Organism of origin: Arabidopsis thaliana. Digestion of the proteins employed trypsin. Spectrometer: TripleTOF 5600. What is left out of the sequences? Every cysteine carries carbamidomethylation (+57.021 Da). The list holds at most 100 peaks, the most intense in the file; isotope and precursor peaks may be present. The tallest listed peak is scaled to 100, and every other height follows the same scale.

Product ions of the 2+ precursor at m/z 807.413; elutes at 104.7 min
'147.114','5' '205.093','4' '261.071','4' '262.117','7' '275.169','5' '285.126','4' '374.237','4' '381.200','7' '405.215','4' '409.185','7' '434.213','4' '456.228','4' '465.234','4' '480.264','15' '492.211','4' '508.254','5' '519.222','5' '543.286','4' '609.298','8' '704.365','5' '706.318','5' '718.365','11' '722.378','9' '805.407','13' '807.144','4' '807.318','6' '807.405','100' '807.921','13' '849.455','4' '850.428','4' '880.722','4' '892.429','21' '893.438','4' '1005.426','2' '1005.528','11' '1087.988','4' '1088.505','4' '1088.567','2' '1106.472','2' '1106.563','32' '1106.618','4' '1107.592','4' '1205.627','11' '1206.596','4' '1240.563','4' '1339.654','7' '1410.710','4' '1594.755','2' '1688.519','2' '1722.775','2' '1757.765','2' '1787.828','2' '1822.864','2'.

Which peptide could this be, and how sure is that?
* GFGFVTLSSSQEVQK - confident

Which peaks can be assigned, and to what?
{"147.114": "y_1 +K", "275.169": "y_2 +Q", "374.237": "y_3 +V", "718.365": "y_6 +SQE", "805.407": "y_7 +S", "892.429": "y_8 +S", "1005.528": "y_9 +L", "1106.563": "y_10 +T", "1205.627": "y_11 +V", "205.093": "b_2 +GF", "262.117": "b_3 +G", "409.185": "b_4 +F", "508.254": "b_5 +V", "609.298": "b_6 +T", "722.378": "b_7 +L", "1240.563": "b_12", "1339.654": "b_13 +V", "1088.567": "y_10-H2O", "704.365": "b_7-H2O", "807.405": "p^2+", "893.438": "y_8 isotope"}

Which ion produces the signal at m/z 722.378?
The ion at m/z 722.378 is b_7, corresponding to the first 7 residues (GFGFVTL), charge 1+.